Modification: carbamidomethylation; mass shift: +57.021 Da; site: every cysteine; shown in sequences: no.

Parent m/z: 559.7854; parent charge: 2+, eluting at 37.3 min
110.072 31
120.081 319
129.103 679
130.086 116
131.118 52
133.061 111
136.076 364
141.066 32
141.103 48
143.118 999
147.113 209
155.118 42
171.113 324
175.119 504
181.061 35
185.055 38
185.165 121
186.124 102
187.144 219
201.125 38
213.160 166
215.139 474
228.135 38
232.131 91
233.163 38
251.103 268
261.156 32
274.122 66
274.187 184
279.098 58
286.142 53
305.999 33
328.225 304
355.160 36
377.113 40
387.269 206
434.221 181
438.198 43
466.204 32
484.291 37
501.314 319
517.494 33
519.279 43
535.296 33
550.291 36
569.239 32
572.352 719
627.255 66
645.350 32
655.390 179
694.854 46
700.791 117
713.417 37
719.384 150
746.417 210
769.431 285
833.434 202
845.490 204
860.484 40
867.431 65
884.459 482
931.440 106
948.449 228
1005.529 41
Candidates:
  GLDNM[+15.9949]ANLVR - 0.99
Mass error: +1.1 ppm; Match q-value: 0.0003; Precursor neutral mass: 1117.556 Da
Ions assigned:
- y1, 175.119
- y2, 274.187
- y3, 387.269
- y4, 501.314
- y5, 572.352
- y6, 719.384
- y7, 833.434
- y8, 948.449
- b2, 171.113
- b3, 286.142
- y4-NH3, 484.291
- y6-CH4SO, 655.390
- y7-CH4SO, 769.431
- y8-CH4SO, 884.459
- y8-NH3, 931.440
- a2, 143.118
- int(DNM[+15.9949]), 377.113

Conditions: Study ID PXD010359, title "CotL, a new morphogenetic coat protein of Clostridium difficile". The biological material was derived from Clostridioides difficile 630. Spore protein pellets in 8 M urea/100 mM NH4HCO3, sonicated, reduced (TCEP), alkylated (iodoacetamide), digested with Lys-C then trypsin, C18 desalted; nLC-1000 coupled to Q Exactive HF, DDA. The sample: strain: 630; material: spores; extract: total spore proteins, urea 8 M. Protein cleavage by trypsin. The mass spectrometer used was Q Exactive HF, with HCD as the fragmentation method.